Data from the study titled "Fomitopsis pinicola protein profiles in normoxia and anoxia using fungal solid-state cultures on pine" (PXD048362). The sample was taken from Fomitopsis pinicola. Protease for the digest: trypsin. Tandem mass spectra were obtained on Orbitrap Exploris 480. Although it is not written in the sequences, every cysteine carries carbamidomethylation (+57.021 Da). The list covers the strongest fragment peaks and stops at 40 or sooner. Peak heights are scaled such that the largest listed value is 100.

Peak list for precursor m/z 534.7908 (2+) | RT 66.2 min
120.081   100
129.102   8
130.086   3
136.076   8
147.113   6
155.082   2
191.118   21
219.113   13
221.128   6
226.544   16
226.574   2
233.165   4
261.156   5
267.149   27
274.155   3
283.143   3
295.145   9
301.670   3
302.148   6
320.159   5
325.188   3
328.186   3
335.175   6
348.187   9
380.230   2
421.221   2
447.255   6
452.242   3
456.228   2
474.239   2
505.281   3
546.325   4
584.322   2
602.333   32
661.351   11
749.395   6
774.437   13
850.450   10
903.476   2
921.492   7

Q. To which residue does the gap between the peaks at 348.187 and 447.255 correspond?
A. The match is valine (V): gap 99.068, residue mass 99.068.

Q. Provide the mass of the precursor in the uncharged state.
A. Take the m/z, subtract 1.00728, multiply what remains by 2, and you get 1067.567 Da.

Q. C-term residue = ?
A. Lysine, K.

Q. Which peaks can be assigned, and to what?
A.
mz,ion
120.081,imm. F
267.149,a2
774.437,y7
661.351,y6
348.187,y3
295.145,b2
129.102,y1-H2O
921.492,y8
447.255,y4
147.113,y1
261.156,y2
546.325,y5
328.186,int(IDV)
130.086,y1-NH3
452.242,y8-H2O²⁺
380.230,a3

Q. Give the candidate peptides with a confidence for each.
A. FFIDVVSNK
Match confidence: very strong
Not ruled out: n/a
Looks chimeric with: FATFPGIGMK, charge 2, m/z 534.78; its peaks: b2 219.113, b3 320.159, y3 335.175, y5 505.281, y6 602.333, y8 850.450